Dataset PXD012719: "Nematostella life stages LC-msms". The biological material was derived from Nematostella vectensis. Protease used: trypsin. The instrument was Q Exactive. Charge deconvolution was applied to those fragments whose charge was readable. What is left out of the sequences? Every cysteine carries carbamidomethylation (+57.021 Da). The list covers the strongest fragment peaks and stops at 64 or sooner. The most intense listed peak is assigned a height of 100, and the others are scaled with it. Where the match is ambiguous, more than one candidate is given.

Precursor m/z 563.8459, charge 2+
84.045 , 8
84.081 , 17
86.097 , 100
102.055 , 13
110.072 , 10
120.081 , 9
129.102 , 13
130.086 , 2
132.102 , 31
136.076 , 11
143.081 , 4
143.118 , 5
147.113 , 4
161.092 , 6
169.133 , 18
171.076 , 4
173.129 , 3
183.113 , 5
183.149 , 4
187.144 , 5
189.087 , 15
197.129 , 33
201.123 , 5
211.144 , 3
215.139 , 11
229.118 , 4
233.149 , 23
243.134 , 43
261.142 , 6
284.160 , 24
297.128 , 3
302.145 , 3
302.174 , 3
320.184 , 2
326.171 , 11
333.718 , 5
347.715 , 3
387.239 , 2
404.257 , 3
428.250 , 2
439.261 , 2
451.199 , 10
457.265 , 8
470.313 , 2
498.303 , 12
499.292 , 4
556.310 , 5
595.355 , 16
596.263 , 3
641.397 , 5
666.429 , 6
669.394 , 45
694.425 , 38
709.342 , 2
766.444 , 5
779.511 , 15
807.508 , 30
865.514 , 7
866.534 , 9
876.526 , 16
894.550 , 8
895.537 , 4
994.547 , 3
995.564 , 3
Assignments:
132.10	y(1)
233.15	y(2)
320.18	y(3)
498.30	b(4)
595.36	b(5)
694.43	b(6)
347.72	b(6)^2+
807.51	b(7)
404.26	b(7)^2+
215.14	y(2)-H2O
302.17	y(3)-H2O
876.53	b(8)-H2O
439.26	b(8)-NH3^2+
666.43	a(6)
779.51	a(7)
161.09	ST-CO internal
169.13	VP-CO internal
171.08	ST-H2O internal
173.13	LS-CO internal
183.11	LS-H2O internal
189.09	ST internal
197.13	VP internal
201.12	LS internal
229.12	EV internal
326.17	EVP internal
84.05	imm. E-H2O
86.10	imm. L/I
102.06	imm. E
Potential peptides:
1. LREVPVLSTL [99%]
Modified residues: none
Matched intensity: 59%
Backbone bonds with an ion: 6 of 9
Neutral mass: 1125.677 Da